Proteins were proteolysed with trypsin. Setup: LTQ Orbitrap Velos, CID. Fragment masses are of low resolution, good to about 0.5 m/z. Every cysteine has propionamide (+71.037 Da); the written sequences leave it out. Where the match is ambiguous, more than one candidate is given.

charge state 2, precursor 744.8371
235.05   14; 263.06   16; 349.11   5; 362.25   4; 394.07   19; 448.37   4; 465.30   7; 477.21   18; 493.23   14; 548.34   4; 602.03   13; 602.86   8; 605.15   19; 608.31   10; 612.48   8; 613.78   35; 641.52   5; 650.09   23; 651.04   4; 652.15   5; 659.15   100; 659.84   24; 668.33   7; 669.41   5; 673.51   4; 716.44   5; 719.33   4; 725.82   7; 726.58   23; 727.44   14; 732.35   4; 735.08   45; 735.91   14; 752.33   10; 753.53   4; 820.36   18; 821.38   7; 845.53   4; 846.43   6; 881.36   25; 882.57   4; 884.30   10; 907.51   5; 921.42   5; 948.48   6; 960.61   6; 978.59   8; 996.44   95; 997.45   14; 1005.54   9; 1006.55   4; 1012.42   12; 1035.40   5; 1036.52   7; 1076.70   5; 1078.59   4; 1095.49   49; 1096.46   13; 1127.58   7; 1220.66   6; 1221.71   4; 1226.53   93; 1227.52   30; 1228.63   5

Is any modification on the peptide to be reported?
No.

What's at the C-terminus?
K (lysine).

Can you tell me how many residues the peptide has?
Residue count: 12.

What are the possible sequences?
YVMVDEFQDTNK
Match confidence: confident
Other possibilities: none found

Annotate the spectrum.
mz,ion
996.44,y8
1226.53,y10
1095.49,y9
613.78,y10^2
1227.52,y10 isotope
881.36,y7
605.15,y5
394.07,b3
477.21,y4
263.06,b2
235.05,a2
493.23,b4
997.45,y8 isotope
1096.46,y9 isotope
1012.42,b8
608.31,b5
884.30,b7
752.33,y6
465.30,a4
1127.58,b9
362.25,y3
719.33,b6-H2O
548.34,y9^2

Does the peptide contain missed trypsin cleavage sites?
There are none.

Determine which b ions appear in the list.
b2, b3, b4, b5, b7, b8 and b9.

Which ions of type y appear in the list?
y3, y4, y5, y6, y7, y8, y9 and y10.